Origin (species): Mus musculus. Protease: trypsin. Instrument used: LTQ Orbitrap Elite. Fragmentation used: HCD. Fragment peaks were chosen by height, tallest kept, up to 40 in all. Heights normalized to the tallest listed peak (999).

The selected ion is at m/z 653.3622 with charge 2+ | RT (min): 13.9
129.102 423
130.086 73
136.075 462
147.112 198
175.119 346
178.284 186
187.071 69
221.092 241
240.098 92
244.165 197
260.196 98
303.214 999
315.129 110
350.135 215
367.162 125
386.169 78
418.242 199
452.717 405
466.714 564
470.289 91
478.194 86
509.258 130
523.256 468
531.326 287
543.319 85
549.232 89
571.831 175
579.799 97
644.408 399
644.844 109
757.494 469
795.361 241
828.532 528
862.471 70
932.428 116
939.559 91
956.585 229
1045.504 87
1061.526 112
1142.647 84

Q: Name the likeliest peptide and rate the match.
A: YGEQALLIDKR (confidence 0.99)

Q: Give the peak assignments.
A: 136.075 = Imm-Y | 175.119 = y1 | 187.071 = internal GE | 221.092 = b2 | 303.214 = y2 | 315.129 = internal GEQ | 350.135 = b3 | 386.169 = internal GEQA | 418.242 = y3 | 470.289 = y8-17^2 | 478.194 = b4 | 531.326 = y4 | 543.319 = y9^2 | 549.232 = b5 | 571.831 = y10^2 | 644.408 = y5 | 644.844 = prec-17^2 | 757.494 = y6 | 828.532 = y7 | 939.559 = y8-17 | 956.585 = y8 | 1142.647 = y10

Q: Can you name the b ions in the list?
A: b2, b3, b4 and b5.

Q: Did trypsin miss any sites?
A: Yes: after K10 (1 in all).

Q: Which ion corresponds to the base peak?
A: m/z 303.214 is assigned as y2, that is, the last 2 residues (KR), charge 1+.